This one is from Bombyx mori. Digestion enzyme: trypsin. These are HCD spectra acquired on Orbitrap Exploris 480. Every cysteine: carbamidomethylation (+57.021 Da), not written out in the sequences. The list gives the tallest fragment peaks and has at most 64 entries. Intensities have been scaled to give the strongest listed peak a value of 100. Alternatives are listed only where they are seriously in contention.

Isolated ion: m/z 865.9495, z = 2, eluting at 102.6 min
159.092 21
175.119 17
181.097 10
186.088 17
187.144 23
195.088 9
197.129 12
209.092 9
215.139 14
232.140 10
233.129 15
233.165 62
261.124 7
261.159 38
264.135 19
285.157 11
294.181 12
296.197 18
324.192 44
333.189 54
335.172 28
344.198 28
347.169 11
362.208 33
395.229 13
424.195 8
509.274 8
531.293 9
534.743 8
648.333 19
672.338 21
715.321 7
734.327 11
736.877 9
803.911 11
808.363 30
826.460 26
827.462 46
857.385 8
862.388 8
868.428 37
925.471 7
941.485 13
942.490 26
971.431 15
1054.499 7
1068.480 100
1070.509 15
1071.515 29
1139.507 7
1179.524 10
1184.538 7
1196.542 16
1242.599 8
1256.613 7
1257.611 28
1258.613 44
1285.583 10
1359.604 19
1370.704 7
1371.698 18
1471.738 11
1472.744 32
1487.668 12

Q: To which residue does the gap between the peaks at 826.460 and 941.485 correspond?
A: The spacing of 115.025 matches aspartate (D), whose residue mass is 115.027.

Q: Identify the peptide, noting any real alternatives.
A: FITLWEDNRVYFK [very high]

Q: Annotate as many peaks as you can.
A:
m/z 159.09: immonium W
m/z 233.17: a2
m/z 261.16: b2
m/z 294.18: y2
m/z 344.20: b3-H2O
m/z 362.21: b3
m/z 826.46: y6
m/z 941.49: y7
m/z 1256.61: y9
m/z 1257.61: b10-NH3

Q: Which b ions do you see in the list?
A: b2 and b3.

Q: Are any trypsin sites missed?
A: The number of missed sites is 1: after R9.

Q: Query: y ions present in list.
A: y2, y6, y7 and y9.

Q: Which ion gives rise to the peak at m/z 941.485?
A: At m/z 941.485 the ion is y7, which denotes the last 7 residues (DNRVYFK), charge 1+.